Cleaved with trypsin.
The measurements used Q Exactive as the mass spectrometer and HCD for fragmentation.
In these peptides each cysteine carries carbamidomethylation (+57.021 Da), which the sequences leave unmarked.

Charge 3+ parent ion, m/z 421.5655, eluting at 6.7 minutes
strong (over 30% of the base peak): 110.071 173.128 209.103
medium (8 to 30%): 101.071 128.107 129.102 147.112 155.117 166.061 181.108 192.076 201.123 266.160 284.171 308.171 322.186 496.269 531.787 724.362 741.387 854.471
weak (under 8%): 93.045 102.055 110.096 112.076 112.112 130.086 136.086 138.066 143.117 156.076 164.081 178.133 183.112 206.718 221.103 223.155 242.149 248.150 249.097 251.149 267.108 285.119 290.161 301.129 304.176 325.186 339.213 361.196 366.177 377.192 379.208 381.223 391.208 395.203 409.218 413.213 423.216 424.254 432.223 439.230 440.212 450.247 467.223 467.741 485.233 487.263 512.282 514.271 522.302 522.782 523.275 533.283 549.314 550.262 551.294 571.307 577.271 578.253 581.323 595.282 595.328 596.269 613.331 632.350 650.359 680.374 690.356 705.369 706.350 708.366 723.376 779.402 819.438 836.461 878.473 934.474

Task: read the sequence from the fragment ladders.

For precursor m/z 421.5655 and charge 3+: neutral mass 1261.675 Da.

The y ions, taken from the C-terminus, build up from water plus a proton (19.018):
y1 147.112: +128.094 = K
y2 284.171: +137.059 = H
y3 413.213: +129.042 = maybe E
y4 512.282: +99.069 = V
y5 613.331: +101.049 = T
y6 741.387: +128.056 = Q
y7 854.471: +113.084 = L/I
Taking the last y ion from MH+ leaves 408.21 = residues left unassigned

From a start of one proton (1.007), the b ions read from the N-terminal end:
b2 201.123: +200.116 = possibly L/I + S, or T + V (order not shown)
b4 409.218: +208.095 = possibly A + H (order not shown)
b5 522.302: +113.084 = L/I
b6 650.359: +128.057 = Q

Combined: <gap 200.116><gap 208.095>LQTV<gap 129.042>HK. These steps give only the mass of each gap. L is written for L/I.

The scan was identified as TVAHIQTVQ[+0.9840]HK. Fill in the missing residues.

200.116 Da is TV, whose residues add up to 200.116.
208.095 Da is AH, whose residues add up to 208.096.
129.042 Da is Q[+0.9840], whose residues add up to 129.043.
Its calculated mass is 1261.678 Da, and the precursor gives 1261.675.

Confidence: 99%
Identified fragments: 101.071 [imm(Q)], 110.071 [imm(H)], 129.102 [y1-H2O], 130.086 [y1-NH3], 147.112 [y1], 173.128 [a2], 181.108 [int AH-CO], 183.112 [b2-H2O], 201.123 [b2], 209.103 [int AH], 223.155 [int HI-CO], 242.149 [int IQ], 251.149 [int HI], 266.160 [y2-H2O], 267.108 [int Q[+0.9840]H], 284.171 [y2], 308.171 [int VAH], 322.186 [int AHI], 366.177 [int VQ[+0.9840]H], 379.208 [int HIQ], 381.223 [a4], 391.208 [b4-H2O], 395.203 [y3-H2O], 409.218 [b4], 413.213 [y3], 450.247 [int AHIQ], 467.223 [int TVQ[+0.9840]H], 487.263 [y8-H2O++], 496.269 [y8++], 512.282 [y4], 522.302 [b5], 522.782 [y9-H2O++], 523.275 [y9-NH3++], 531.787 [y9++], 581.323 [y10++], 613.331 [y5], 632.350 [b6-H2O], 650.359 [b6], 723.376 [y6-H2O], 724.362 [y6-NH3], 741.387 [y6], 836.461 [y7-H2O], 854.471 [y7]